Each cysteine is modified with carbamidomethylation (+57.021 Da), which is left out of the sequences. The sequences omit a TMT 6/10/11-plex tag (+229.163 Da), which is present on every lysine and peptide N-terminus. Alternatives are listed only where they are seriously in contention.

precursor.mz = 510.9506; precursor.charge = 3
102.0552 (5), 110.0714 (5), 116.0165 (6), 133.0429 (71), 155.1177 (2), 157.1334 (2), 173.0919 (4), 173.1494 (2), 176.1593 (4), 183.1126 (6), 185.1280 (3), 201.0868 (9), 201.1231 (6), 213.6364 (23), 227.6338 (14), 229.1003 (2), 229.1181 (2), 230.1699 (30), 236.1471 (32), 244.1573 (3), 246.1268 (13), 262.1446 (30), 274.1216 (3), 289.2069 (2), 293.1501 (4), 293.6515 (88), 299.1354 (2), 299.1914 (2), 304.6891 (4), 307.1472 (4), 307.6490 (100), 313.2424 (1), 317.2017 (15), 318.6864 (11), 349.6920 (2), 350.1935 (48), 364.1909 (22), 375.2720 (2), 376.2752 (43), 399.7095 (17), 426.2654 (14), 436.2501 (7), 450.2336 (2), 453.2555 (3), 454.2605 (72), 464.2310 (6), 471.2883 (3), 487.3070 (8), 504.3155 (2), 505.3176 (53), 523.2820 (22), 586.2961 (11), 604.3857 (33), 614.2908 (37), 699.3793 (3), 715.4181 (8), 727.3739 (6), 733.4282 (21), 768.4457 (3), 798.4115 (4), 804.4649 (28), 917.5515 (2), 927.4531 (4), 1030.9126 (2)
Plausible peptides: {"SHCIAEVEK": "99%"}
Chemical formula: C60[13C]8H113N15[15N]2O20S; Mass error: +1.4 ppm; Share of listed intensity explained: 69%; Species: Bos taurus
Fragment annotation: y1 (376.2752); y2 (505.3176); y3 (604.3857); y4 (733.4282); y5 (804.4649); y6 (917.5515); b1 (317.2017); b2 (454.2605); b2++ (227.6338); b3 (614.2908); b3++ (307.6490); b4 (727.3739); b4++ (364.1909); b5 (798.4115); b5++ (399.7095); b6 (927.4531); b6++ (464.2310); y2-H2O (487.3070); y2-H2O++ (244.1573); y4-H2O (715.4181); b2-H2O (436.2501); a1 (289.2069); a2 (426.2654); a3 (586.2961); a4 (699.3793); int IA-CO (157.1334); int AE-CO (173.0919); int IA (185.1280); int AE (201.0868); int EV-CO (201.1231); int EV (229.1181); int CI-CO (246.1268); int CI (274.1216); Imm-E (102.0552); Imm-H (110.0714); Imm-C(cam) (133.0429); tag ion (230.1699)

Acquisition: The biological source of the sample is Mus musculus. Recorded for this sample: material: primary lung fibroblasts; tmt channels: control, hypoosmotic, hyperosmotic, low temperature, high temperature (duplicates) mixed in one run. The enzyme used for digestion was trypsin. Instrument = Q Exactive; fragmentation = HCD.